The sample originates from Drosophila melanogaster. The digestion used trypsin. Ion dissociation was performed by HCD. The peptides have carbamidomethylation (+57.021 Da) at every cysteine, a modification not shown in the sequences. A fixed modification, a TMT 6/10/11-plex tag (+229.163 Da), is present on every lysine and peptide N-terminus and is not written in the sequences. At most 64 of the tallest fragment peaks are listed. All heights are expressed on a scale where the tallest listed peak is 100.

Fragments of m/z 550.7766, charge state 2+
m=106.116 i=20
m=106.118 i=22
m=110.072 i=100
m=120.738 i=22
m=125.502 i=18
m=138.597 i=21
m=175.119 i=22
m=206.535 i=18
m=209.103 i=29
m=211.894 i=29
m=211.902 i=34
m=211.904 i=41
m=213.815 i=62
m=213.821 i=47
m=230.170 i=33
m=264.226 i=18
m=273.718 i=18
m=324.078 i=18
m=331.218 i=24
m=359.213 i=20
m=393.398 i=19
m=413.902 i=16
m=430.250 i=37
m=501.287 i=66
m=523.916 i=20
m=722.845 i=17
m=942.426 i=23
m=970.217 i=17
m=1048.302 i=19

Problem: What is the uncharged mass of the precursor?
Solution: Evaluating 2 × (m/z − 1.00728) gives 1099.539 Da.

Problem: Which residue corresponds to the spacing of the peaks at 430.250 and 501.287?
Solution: A difference of 71.037 is observed; it matches alanine (A), residue mass 71.037.

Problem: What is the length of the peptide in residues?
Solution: The peptide has 8 residues.

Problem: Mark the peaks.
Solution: y1 = 175.119 | b1 = 359.213 | b2 = 430.250 | b3 = 501.287 | a1 = 331.218 | immonium H = 110.072 | cleaved tag = 230.170

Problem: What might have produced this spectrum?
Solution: EAAHGCAR (probable, 90%)

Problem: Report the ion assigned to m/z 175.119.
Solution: Identity of m/z 175.119: y1 - the last residue (R), charge 1+.

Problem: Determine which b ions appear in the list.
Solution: b1, b2 and b3.